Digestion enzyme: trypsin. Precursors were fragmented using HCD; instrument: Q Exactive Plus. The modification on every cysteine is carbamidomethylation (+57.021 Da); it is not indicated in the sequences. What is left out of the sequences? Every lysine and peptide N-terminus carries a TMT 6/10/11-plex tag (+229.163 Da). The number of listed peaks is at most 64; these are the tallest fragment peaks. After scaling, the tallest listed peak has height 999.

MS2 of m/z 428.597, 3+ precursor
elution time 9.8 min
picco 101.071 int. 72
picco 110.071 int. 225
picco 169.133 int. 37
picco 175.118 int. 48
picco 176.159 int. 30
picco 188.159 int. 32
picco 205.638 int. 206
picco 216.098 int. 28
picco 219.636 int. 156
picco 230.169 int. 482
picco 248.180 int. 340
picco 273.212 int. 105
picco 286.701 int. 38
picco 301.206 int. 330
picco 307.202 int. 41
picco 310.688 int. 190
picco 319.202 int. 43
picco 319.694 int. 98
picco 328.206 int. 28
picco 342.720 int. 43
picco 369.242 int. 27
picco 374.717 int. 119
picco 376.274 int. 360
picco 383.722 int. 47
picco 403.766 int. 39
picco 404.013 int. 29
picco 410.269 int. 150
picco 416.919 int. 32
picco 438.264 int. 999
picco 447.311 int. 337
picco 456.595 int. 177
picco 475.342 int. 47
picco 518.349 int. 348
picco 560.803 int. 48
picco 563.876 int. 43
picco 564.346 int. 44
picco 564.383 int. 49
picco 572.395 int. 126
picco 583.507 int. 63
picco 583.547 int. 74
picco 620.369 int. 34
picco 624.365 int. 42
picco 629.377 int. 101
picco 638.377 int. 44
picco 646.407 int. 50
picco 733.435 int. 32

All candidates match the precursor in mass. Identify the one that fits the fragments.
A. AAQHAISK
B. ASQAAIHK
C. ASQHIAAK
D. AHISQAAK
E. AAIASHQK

D
How many b and y ions does each candidate match? 2 for A, 2 for B, 5 for C, 11 for D and 2 for E.

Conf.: 0.99
Peak labels: 101.071 is immonium Q, 110.071 is immonium H, 216.098 is int SQ, 219.636 is b2^2+, 230.169 is intact tag, 273.212 is a1, 301.206 is b1, 310.688 is b4-18^2+, 319.694 is b4^2+, 374.717 is b5-18^2+, 376.274 is y1, 383.722 is b5^2+, 410.269 is a2, 438.264 is b2, 447.311 is y2, 518.349 is y3, 620.369 is b4-18, 629.377 is y4-17, 638.377 is b4, 646.407 is y4, 733.435 is y5